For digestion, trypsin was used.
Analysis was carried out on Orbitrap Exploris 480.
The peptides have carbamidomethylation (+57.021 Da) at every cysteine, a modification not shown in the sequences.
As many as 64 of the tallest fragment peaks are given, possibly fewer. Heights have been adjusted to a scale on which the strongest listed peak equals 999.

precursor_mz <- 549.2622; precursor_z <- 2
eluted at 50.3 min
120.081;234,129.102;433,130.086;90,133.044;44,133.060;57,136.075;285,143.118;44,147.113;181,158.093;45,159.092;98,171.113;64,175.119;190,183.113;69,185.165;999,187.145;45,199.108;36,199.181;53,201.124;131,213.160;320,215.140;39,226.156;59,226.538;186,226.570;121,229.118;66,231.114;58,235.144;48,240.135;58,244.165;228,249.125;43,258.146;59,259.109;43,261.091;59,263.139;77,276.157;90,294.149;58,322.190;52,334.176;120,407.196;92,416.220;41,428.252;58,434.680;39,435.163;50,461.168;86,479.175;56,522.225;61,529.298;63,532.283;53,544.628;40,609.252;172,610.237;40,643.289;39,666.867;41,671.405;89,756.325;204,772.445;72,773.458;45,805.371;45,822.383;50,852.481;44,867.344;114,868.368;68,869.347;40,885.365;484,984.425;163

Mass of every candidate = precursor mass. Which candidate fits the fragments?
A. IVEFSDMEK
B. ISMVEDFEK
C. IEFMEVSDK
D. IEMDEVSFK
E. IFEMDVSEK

Candidate A.

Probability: 99%
Labelled peaks:
185.165 a2
885.365 y7
129.102 y1-H2O
213.160 b2
120.081 immonium F
756.325 y6
147.113 y1
609.252 y5
984.425 y8
201.124 internal VE-CO
867.344 y7-H2O
407.196 y3
276.157 y2
130.086 y1-NH3
229.118 internal VE
522.225 y4
258.146 y2-H2O
261.091 internal ME
479.175 internal EFSD
822.383 b7
434.680 y7-NH3²⁺